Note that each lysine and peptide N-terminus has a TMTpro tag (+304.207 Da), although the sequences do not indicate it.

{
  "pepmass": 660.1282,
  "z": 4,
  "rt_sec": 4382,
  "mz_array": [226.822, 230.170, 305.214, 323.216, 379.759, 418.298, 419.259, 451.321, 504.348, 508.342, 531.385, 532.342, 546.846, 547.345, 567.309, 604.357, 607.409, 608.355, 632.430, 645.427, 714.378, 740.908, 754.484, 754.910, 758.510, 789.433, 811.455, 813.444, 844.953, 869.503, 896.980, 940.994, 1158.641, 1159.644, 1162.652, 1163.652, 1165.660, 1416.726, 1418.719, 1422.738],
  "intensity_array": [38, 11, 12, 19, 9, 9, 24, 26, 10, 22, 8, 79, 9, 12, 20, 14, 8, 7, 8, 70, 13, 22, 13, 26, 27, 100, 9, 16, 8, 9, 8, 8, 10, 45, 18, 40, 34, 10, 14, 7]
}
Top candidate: NIILSSQPGTDDRVTWVK
Reliability: 0.99
Modified residues: only the fixed ones | Elemental formula: C105[13C]14H195N27[15N]4O35 | Theoretical neutral mass: 2636.4783 Da | Mass error: +2.0 ppm | Share of listed intensity explained: 49% | Backbone bonds with an ion: 10 of 17 | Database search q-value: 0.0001 | Residues the ladder does not order: S6-Q7, G9-D11, R13-V17
Identified fragments: 789.43: y11^2 | 532.34: b2 | 645.43: b3 | 758.51: b4 | 451.32: y1 | 419.26: b1 | 740.91: y10^2 | 604.36: y7^2 | 547.35: y6^2 M+1 | 305.21: tag ion | 504.35: a2 | 546.85: y6^2 | 844.95: y12-NH3^2 | 896.98: y13^2

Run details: The digesting enzyme was trypsin. Spectra were acquired on Orbitrap Fusion Lumos.